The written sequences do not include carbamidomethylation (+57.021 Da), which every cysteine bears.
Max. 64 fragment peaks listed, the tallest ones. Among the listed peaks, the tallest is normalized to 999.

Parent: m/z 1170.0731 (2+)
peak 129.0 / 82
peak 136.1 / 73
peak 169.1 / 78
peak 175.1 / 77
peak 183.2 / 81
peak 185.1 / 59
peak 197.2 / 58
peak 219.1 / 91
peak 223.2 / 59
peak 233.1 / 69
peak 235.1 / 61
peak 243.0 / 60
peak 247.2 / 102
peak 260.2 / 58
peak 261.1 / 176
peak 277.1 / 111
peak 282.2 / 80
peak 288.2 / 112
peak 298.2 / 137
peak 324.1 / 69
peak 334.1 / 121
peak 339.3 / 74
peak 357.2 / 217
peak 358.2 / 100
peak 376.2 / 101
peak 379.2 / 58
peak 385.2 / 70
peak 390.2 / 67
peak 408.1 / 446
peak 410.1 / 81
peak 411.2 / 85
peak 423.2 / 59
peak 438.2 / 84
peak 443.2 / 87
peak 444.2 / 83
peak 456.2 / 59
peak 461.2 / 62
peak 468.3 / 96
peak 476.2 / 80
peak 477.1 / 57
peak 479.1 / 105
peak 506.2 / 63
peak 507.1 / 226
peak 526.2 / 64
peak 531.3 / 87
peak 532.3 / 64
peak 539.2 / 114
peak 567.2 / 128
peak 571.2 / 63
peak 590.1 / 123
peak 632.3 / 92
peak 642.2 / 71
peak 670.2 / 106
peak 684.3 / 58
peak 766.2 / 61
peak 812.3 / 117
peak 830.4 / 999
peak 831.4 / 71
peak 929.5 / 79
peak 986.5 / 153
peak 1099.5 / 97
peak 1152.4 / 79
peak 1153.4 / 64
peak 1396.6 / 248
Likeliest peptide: MEM[Oxidation]VYCLPAELGVPTTSSPLK, 75% or M[Oxidation]EMVYCLPAELGVPTTSSPLK, 20%
Positional isomers that this scan does not fully resolve.
Neutral mass: 2338.132 Da
Fragment matches (best match):
peak 129.0 / 82 y(1)-H2O
peak 136.1 / 73 immonium Y
peak 169.1 / 78 ?
peak 175.1 / 77 ?
peak 183.2 / 81 ?
peak 185.1 / 59 ?
peak 197.2 / 58 ?
peak 219.1 / 91 ?
peak 223.2 / 59 ?
peak 233.1 / 69 a(2)
peak 235.1 / 61 ?
peak 243.0 / 60 b(2)-H2O
peak 247.2 / 102 ?
peak 260.2 / 58 y(2)
peak 261.1 / 176 b(2)
peak 277.1 / 111 ?
peak 282.2 / 80 ?
peak 288.2 / 112 ?
peak 298.2 / 137 ?
peak 324.1 / 69 ?
peak 334.1 / 121 ?
peak 339.3 / 74 y(3)-H2O
peak 357.2 / 217 y(3)
peak 358.2 / 100 ?
peak 376.2 / 101 ?
peak 379.2 / 58 ?
peak 385.2 / 70 ?
peak 390.2 / 67 b(3)-H2O
peak 408.1 / 446 b(3)
peak 410.1 / 81 ?
peak 411.2 / 85 ?
peak 423.2 / 59 ?
peak 438.2 / 84 ?
peak 443.2 / 87 ?
peak 444.2 / 83 y(4)
peak 456.2 / 59 ?
peak 461.2 / 62 ?
peak 468.3 / 96 ?
peak 476.2 / 80 ?
peak 477.1 / 57 ?
peak 479.1 / 105 a(4)
peak 506.2 / 63 ?
peak 507.1 / 226 b(4)
peak 526.2 / 64 ?
peak 531.3 / 87 y(5)
peak 532.3 / 64 ?
peak 539.2 / 114 ?
peak 567.2 / 128 ?
peak 571.2 / 63 ?
peak 590.1 / 123 ?
peak 632.3 / 92 y(6)
peak 642.2 / 71 a(5)
peak 670.2 / 106 b(5)
peak 684.3 / 58 ?
peak 766.2 / 61 ?
peak 812.3 / 117 y(8)-H2O or b(6)-H2O
peak 830.4 / 999 y(8)
peak 831.4 / 71 y(8) isotope
peak 929.5 / 79 y(9)
peak 986.5 / 153 y(10)
peak 1099.5 / 97 y(11)
peak 1152.4 / 79 ?
peak 1153.4 / 64 ?
peak 1396.6 / 248 y(14)

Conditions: The sample under study is from Salmonella phage SPN3US. The sample: material: cells; medium: M9CA medium with glucose. Peptides were produced with trypsin as the protease. Mass spectrometer used: Orbitrap Fusion Lumos. Fragment m/z values are accurate only to about 0.5.